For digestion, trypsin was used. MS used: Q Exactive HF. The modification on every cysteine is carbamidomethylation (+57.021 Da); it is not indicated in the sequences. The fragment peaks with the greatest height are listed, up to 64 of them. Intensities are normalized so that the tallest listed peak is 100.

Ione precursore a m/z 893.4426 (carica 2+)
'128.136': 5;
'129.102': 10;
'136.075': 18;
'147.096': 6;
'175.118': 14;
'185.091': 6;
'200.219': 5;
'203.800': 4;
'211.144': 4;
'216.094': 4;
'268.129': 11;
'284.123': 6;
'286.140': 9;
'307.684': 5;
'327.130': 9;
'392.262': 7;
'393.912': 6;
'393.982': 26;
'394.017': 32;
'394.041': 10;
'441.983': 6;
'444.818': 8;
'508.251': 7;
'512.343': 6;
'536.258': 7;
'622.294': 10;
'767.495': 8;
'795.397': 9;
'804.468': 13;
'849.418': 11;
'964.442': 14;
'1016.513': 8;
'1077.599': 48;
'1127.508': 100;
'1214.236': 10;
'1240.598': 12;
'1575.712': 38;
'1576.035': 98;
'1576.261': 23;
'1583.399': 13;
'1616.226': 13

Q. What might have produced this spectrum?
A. LFPSTIYDQVNGFER
Estimated confidence: 99%

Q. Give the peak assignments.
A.
136.075: immonium Y
175.118: y(1)
268.129: internal PST-H2O
286.140: internal PST
508.251: y(4)
622.294: y(5)
849.418: y(7)
964.442: y(8)
1127.508: y(9)
1240.598: y(10)

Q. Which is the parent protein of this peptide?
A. dihydropyrimidinase (A0A3Q0KUM2), residues 489 to 503; the same sequence is also encoded elsewhere (other genes: 1).

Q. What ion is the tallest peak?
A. The identity of the m/z 1127.508 peak is y(9): the last 9 residues (YDQVNGFER), charge 1+.